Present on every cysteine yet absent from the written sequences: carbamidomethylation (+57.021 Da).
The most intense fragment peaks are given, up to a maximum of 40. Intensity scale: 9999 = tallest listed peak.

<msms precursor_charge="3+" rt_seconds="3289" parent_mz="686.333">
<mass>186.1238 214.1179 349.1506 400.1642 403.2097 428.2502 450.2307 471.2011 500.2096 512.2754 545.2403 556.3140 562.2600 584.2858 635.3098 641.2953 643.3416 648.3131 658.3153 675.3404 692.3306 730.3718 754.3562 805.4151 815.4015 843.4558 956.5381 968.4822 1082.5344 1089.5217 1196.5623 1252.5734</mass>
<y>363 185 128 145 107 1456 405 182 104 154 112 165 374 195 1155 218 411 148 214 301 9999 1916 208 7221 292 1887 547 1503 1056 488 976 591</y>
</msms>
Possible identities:
  NVANYLWNNYLGGQSTSR | 99%
Matched intensity: 73%; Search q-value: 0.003; Order not fixed by the main ion series: A3-Y5, G13-Q14, S15-R18
Ions assigned: y4 = 450.2307; y6 = 635.3098; y7 = 692.3306; y8 = 805.4151; y8^2 = 403.2097; y9 = 968.4822; y11 = 1196.5623; y17^3 = 648.3131; b2 = 214.1179; b5 = 562.2600; b6 = 675.3404; b9 = 1089.5217; b10 = 1252.5734; b5-NH3 = 545.2403; b6-NH3 = 658.3153; a2 = 186.1238; internal ANY = 349.1506

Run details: Proteolysis was carried out with trypsin. Acquisition instrument: Q Exactive.